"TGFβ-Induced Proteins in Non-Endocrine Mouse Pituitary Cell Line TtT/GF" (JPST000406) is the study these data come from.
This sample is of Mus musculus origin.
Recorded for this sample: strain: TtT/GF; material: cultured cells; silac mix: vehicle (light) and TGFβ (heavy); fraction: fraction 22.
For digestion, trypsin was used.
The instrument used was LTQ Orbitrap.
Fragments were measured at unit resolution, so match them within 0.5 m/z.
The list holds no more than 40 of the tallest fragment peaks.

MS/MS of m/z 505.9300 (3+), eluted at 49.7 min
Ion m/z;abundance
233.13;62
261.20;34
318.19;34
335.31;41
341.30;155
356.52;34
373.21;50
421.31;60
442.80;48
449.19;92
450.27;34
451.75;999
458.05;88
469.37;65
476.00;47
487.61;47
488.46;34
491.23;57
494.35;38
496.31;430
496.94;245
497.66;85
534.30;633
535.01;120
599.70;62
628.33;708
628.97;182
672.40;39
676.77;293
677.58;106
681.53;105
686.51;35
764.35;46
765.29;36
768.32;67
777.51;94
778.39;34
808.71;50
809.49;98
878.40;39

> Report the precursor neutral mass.
The calculation (m/z − 1.00728) × 3 returns 1514.768 Da.

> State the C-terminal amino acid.
Arginine (R).

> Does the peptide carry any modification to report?
Yes, report a heavy SILAC label on K11 and a heavy SILAC label on R14.

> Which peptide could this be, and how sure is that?
YPGMPAFAPDK(+6)PGR(+6)
P(correct): 0.99
Close rivals: nothing close

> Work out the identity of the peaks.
{"y3+": 335.31, "y4+": 469.37, "y6+": 681.53, "y6++": 341.30, "y10++": 534.30, "y12++": 628.33, "y13++": 676.77, "y13+++": 451.75, "b2+": 261.20, "b4+": 449.19, "b7+": 764.35, "b9-H2O++": 458.05, "a2+": 233.13}